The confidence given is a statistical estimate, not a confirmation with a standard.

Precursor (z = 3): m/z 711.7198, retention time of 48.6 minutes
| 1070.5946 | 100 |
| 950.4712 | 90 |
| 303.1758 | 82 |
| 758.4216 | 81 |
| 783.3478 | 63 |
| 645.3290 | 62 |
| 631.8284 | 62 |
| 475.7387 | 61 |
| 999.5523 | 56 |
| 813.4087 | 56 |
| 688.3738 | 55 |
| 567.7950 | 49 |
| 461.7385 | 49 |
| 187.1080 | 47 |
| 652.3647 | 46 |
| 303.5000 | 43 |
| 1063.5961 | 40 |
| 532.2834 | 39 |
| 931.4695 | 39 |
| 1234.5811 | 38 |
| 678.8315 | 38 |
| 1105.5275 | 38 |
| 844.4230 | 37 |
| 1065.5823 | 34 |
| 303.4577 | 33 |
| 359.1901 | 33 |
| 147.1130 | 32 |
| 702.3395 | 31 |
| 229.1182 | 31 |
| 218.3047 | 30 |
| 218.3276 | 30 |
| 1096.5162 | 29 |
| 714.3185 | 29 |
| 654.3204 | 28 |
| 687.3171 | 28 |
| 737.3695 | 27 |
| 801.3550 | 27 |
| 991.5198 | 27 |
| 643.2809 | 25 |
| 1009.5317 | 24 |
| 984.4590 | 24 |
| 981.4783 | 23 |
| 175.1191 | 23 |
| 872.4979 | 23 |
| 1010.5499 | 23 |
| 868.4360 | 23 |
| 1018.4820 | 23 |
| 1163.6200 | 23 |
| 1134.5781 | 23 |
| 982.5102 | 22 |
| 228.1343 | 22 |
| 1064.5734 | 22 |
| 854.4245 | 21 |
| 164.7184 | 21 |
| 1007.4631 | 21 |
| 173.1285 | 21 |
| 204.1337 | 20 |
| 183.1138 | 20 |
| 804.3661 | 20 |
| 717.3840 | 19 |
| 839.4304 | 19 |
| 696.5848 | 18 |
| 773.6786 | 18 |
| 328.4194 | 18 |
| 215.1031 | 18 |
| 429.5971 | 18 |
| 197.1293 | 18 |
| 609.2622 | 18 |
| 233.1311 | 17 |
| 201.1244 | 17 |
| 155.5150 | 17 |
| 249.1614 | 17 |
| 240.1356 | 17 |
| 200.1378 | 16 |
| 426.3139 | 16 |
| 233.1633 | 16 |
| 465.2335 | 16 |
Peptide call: IAVEREDHIAQLINLDQR (prob. 0.99)
Elemental formula: C91H153N29O30
Monoisotopic mass: 2132.1338 Da
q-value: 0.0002
Protein: Ced-12 (Ced-12, Q9VKB2)
Position in protein: 16-33
Neutral mass: 2132.138 Da
Fragment assignments: y9 1070.5946, b8 950.4712, y2 303.1758, y6 758.4216, y5 645.3290, b11 2+ 631.8284, b8 2+ 475.7387, y8 999.5523, b7 813.4087, b12 2+ 688.3738, b10 2+ 567.7950, y11-NH3 2+ 652.3647, b9 2+ 532.2834, y1 175.1191, y17 2+ 1010.5499, b10 1134.5781

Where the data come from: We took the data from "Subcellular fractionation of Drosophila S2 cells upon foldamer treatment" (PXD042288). The sample was obtained from Drosophila melanogaster. Protein digestion was performed with trypsin. Instrument = Q Exactive HF; fragmentation = HCD.